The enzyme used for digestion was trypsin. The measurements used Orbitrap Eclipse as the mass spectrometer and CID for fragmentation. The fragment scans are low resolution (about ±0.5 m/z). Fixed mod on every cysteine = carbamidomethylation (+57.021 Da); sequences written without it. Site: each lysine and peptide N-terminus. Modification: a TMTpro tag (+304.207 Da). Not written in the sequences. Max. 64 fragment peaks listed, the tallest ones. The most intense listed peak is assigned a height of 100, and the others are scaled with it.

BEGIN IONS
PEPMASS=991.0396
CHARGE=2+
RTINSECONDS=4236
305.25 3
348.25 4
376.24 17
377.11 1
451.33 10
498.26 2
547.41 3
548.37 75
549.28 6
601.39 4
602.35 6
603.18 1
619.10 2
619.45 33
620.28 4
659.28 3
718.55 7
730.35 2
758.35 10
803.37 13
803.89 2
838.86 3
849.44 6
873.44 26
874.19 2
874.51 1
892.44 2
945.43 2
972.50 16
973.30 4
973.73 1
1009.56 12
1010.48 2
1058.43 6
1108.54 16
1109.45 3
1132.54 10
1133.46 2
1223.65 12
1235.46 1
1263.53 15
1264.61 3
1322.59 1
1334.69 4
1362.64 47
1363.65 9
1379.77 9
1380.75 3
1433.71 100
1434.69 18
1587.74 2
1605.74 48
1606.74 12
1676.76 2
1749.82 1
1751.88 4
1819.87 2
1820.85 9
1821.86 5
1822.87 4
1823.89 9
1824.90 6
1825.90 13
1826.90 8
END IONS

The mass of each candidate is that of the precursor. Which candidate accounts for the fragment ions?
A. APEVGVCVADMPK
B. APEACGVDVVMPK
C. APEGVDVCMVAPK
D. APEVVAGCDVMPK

It is C, APEGVDVCMVAPK.

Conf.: confident
Peak labels:
y(1) 451.33
y(2) 548.37
y(3) 619.45
y(4) 718.55
y(5) 849.44
y(6) 1009.56
y(7) 1108.54
y(8) 1223.65
y(10) 1379.77
y(12) 1605.74
y(12)++ 803.37
b(1) 376.24
b(4) 659.28
b(5) 758.35
b(6) 873.44
b(7) 972.50
b(8) 1132.54
b(9) 1263.53
b(10) 1362.64
b(11) 1433.71
y(3)-H2O 601.39
a(1) 348.25
a(10) 1334.69
b(1) M+1 377.11
y(2) M+1 549.28
y(3) M+1 620.28
b(7) M+1 973.30
y(6) M+1 1010.48
y(7) M+1 1109.45
b(8) M+1 1133.46
b(9) M+1 1264.61
b(10) M+1 1363.65
y(10) M+1 1380.75
b(11) M+1 1434.69
y(12) M+1 1606.74